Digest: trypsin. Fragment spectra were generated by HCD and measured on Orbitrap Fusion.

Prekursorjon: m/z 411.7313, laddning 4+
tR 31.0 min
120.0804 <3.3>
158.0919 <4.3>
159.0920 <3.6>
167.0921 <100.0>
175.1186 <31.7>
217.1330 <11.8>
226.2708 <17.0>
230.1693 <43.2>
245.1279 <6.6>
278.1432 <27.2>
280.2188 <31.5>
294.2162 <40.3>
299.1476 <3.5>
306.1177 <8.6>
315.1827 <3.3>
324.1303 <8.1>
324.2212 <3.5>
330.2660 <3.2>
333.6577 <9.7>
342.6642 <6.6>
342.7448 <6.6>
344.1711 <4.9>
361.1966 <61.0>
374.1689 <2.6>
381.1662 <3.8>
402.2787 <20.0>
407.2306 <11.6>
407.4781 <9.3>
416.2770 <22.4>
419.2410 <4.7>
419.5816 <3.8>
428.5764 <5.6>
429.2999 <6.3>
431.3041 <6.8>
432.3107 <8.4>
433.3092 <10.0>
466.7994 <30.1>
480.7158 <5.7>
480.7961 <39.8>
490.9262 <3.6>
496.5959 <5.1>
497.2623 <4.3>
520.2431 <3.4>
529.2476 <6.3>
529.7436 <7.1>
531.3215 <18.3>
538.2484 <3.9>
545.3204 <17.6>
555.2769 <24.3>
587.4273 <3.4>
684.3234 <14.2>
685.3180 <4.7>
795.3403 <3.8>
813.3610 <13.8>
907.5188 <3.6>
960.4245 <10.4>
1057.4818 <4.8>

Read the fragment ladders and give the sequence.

The 4+ precursor at m/z 411.7313 corresponds to a neutral mass of 1642.896 Da.

y-ion ladder, read starting at the C-terminus, from H2O plus a proton (19.018):
y1 175.1186: +156.1008 = R
y2 361.1966: +186.0780 = W
y3 555.2769: +194.0803 = H(+57.02)
y4 684.3234: +129.0465 = E
y5 813.3610: +129.0376 = E
y6 960.4245: +147.0635 = F
y7 1057.4818: +97.0573 = P
Between the last y ion and the whole peptide (MH+): 586.42 = K(+229.16) with the terminal +229.16

We match the spectrum to (tmt)-K(tmt)PFEEH(cam)WR, calculated mass 1642.899 Da.

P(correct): 90%
What each peak is:
mz,ion
120.0804,imm F
158.0919,y1-NH3
159.0920,imm W
175.1186,y1
217.1330,internal-PF-CO
230.1693,tag ion
245.1279,internal-PF
278.1432,y3++
294.2162,b1++
306.1177,internal-EH(cam)-H2O
324.1303,internal-EH(cam)
333.6577,y4-H2O++
342.6642,y4++
342.7448,b2++
344.1711,y2-NH3
361.1966,y2
374.1689,internal-PFE
381.1662,internal-H(cam)W
407.2306,p-H2O++++
407.4781,p-NH3++++
416.2770,b3++
428.5764,b6+++
480.7158,y6++
480.7961,b4++
520.2431,y7-H2O++
529.2476,y7++
538.2484,y3-NH3
545.3204,b5++
555.2769,y3
587.4273,b1
684.3234,y4
795.3403,y5-H2O
813.3610,y5
960.4245,y6
1057.4818,y7